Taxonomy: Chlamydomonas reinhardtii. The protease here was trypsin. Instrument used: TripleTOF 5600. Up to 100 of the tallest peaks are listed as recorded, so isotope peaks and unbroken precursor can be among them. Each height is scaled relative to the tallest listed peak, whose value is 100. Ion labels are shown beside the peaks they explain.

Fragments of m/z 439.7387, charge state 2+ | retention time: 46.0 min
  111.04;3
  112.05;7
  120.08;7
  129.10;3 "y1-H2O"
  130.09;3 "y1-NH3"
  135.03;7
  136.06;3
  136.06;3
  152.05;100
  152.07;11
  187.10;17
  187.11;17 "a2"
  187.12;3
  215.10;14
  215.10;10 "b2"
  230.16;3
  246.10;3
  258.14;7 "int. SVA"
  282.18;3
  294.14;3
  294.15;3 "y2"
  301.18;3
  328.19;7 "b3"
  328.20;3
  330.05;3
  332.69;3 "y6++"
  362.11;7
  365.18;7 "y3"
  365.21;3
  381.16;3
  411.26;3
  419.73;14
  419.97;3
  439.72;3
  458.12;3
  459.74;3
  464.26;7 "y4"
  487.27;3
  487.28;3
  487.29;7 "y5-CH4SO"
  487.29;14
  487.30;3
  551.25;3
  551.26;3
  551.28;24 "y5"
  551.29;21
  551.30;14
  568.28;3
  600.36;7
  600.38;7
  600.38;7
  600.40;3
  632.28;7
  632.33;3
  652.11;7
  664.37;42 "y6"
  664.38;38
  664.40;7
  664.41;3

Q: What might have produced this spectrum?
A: DVISVAM(ox)K - 99%

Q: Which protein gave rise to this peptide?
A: Small ribosomal subunit protein uS4c (rps4, P48270), residues 155 to 162.

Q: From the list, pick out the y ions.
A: y2, y3, y4, y5 and y6.

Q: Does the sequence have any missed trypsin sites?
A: No missed sites.